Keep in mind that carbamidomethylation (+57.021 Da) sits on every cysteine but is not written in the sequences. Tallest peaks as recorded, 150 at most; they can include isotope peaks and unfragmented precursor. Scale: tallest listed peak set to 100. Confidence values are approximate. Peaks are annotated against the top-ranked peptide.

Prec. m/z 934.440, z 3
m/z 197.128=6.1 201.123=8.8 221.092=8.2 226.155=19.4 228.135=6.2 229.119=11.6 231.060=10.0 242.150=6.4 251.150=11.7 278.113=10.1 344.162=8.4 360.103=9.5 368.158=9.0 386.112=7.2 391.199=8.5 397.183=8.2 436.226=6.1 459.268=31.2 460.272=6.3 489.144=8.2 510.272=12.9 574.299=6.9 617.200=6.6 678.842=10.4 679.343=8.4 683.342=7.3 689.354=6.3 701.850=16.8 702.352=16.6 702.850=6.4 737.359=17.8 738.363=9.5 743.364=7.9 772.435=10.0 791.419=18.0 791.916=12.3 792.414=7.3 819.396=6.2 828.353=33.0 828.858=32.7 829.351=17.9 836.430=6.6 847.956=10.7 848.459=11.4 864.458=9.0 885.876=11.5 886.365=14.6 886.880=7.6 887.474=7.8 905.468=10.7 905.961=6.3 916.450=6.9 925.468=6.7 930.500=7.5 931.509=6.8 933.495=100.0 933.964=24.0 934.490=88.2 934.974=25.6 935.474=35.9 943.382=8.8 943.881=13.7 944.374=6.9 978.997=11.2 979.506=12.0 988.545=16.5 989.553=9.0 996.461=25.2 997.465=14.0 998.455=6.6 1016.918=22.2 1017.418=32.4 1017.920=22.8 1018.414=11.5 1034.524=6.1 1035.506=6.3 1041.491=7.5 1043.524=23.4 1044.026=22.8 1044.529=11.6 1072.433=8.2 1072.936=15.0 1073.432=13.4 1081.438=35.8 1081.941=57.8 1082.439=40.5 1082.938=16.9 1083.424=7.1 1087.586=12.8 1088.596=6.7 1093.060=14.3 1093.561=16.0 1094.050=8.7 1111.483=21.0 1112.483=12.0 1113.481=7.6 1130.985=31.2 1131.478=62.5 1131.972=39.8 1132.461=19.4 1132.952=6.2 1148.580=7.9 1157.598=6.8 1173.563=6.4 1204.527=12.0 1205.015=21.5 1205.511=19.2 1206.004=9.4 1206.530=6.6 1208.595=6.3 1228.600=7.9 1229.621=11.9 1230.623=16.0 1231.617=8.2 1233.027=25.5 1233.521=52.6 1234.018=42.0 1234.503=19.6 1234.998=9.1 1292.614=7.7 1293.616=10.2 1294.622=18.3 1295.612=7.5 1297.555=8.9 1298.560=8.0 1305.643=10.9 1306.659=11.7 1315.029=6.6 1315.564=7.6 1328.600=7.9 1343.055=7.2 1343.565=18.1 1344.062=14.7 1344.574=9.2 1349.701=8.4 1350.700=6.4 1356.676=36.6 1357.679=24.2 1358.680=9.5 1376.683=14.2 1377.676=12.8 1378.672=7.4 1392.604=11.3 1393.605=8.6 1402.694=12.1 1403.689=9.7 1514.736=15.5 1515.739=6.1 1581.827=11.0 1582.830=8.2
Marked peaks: y6 at 772.435, y7 at 887.474, y9 at 1087.586, y12 at 1356.676, y12(2+) at 678.842, y14 at 1581.827, y14(2+) at 791.419, y15(2+) at 847.956, y16(2+) at 905.468, y17(2+) at 978.997, y18(2+) at 1043.524, y19(2+) at 1093.060, b2 at 231.060, b3 at 360.103, b4 at 489.144, b5 at 617.200, y18-H2O(2+) at 1034.524, y20-NH3(2+) at 1148.580, y12(2+) isotope at 679.343, y14(2+) isotope at 791.916, y14(2+) 2nd isotope at 792.414, y15(2+) isotope at 848.459, y17(2+) isotope at 979.506, y18(2+) isotope at 1044.026, y18(2+) 2nd isotope at 1044.529, y9 isotope at 1088.596, y19(2+) isotope at 1093.561, y12 isotope at 1357.679, y12 2nd isotope at 1358.680, y14 isotope at 1582.830
Possible peptides:
- DDEEQVEFDLPKPGDTVDQQLLDR [0.99]
Modified residues: none
Neutral mass: 2800.298 Da
Order not shown by the fragments: P11-K12, P13-D15, T16-V17, Q19-R24

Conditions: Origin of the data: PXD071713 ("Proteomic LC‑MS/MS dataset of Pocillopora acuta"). The material is from Pocillopora acuta. Experimental condition: material: whole larvae (pool of 10); time: stage 4 settler. The protein sample was treated with trypsin for digestion. The spectra come from Q Exactive HF, and fragmentation was by HCD.